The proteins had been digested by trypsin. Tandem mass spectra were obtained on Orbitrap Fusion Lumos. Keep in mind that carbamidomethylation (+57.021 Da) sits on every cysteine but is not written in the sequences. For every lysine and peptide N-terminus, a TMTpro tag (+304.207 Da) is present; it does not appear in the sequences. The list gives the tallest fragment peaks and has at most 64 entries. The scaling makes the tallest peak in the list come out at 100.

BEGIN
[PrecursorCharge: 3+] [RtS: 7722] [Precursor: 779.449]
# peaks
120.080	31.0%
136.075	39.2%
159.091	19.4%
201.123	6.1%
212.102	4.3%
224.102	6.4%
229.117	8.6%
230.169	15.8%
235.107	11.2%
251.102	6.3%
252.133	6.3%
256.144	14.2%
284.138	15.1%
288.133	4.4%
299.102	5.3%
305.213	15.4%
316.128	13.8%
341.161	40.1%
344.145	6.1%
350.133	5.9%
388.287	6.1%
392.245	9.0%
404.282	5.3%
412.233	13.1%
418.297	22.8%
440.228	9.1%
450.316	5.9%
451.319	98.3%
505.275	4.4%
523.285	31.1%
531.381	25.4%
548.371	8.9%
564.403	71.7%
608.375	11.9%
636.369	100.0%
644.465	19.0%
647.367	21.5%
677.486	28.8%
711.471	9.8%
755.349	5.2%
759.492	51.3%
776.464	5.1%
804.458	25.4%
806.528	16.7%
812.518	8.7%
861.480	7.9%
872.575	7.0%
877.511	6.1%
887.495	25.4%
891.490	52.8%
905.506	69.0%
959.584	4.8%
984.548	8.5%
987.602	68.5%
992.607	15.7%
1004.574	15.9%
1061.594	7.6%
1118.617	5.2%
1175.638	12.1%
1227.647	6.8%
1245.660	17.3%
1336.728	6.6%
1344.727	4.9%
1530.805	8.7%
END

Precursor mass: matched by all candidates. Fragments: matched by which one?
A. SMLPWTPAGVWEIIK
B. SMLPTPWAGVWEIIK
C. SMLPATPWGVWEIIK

C

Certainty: almost certain, 99%
Labelled peaks:
636.369  b3
451.319  y1
564.403  y2
905.506  b6
341.161  int. PWG
523.285  b2
677.486  y3
804.458  b5
887.495  b6-18
159.091  immonium W
1245.660  b9
806.528  y4
992.607  y5
305.213  tag ion
284.138  int. PW
256.144  int. PW-28
316.128  int. WE
608.375  a3
440.228  int. PWGV
392.245  b1
1530.805  b11
984.548  b7-18
1227.647  b9-18
877.511  a6
755.349  int. PWGVWE
776.464  a5
1344.727  b10
288.133  int. WE-28
505.275  b2-18